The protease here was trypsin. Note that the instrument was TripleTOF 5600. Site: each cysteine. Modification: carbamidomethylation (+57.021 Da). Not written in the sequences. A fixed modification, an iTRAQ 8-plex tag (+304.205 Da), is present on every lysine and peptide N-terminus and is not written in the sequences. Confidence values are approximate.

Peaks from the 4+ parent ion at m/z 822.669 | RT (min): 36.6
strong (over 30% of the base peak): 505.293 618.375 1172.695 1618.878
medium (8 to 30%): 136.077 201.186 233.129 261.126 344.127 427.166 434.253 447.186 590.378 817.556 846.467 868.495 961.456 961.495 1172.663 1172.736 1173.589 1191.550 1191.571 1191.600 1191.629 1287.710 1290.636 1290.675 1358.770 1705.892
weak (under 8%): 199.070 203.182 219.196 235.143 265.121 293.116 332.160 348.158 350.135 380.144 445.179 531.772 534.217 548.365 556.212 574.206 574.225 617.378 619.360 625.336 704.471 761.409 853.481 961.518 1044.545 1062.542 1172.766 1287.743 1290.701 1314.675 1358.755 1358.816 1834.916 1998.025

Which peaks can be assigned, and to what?
- y2, 548.365
- y3, 704.471
- y4, 817.556
- y7, 1172.695
- y8, 1287.710
- y9, 1358.755
- y10²⁺, 761.409
- y11, 1618.878
- y12, 1705.892
- y13, 1834.916
- y14, 1998.025
- b1, 434.253
- b2, 505.293
- b3, 618.375
- b5, 846.467
- b6, 961.495
- b7, 1062.542
- b8, 1191.600
- b9, 1290.636
- b7-H2O, 1044.545
- b8-H2O, 1173.589
- a3, 590.378
- PYA internal, 332.160
- PMD internal, 344.127
- YAD internal, 350.135
- YES internal, 380.144
- PYAD internal, 447.186
- imm Y, 136.077

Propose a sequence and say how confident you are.
1) EALPMDTEVYESPYADPEEIRPK [0.99]

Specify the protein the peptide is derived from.
Tyrosine-protein kinase (SYK, A0ABI7WW40), residues 340 to 362.

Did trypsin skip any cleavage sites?
None present.